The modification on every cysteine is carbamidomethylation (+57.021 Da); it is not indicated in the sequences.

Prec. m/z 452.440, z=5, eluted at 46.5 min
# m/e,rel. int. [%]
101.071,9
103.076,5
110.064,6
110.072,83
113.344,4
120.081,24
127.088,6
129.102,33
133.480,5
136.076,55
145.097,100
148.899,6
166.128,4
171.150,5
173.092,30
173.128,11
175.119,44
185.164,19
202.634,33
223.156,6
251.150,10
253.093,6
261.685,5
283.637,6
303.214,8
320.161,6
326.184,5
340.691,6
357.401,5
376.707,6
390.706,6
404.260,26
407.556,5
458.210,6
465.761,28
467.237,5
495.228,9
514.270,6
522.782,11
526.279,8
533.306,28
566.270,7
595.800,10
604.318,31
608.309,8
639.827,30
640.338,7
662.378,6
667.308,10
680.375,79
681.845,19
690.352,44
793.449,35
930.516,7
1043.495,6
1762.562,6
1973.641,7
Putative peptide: TANKDHLVTAYNHLFETKR [99%]
Modifications: none
Explained intensity: 79%
Bonds covered: 14 of 18
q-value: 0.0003
From protein: Peptidyl-prolyl cis-trans isomerase FKBP3 (FKBP3, Q00688)
Residues: 53-71
Protein's organism: Homo sapiens
Precursor neutral mass: 2257.164 Da
Stretches of unproven order: T1-A2, N3-H6
Interpreted peaks: 110.072 H immonium, 120.081 F immonium, 136.076 Y immonium, 145.097 a2, 173.092 b2, 175.119 y1, 202.634 y3++, 223.156 HL-CO internal, 251.150 HL internal, 253.093 DH internal, 303.214 y2, 340.691 y5++, 390.706 b7++, 404.260 y3, 465.761 y7++, 495.228 NKDH internal, 514.270 y8-NH3++, 522.782 y8++, 526.279 b10++, 533.306 y4, 595.800 y9-NH3++, 604.318 y9++, 639.827 y10++, 667.308 b6, 680.375 y5, 681.845 y11-NH3++, 690.352 y11++, 793.449 y6, 930.516 y7

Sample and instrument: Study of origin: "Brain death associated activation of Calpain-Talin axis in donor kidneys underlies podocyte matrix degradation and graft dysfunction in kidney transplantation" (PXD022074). Sample species: Homo sapiens. Sample details: run type: fraction series; material: kidney cortex biopsy, pooled; fraction: gel slice 18. Digested with trypsin. For these measurements the instrument was Q Exactive HF.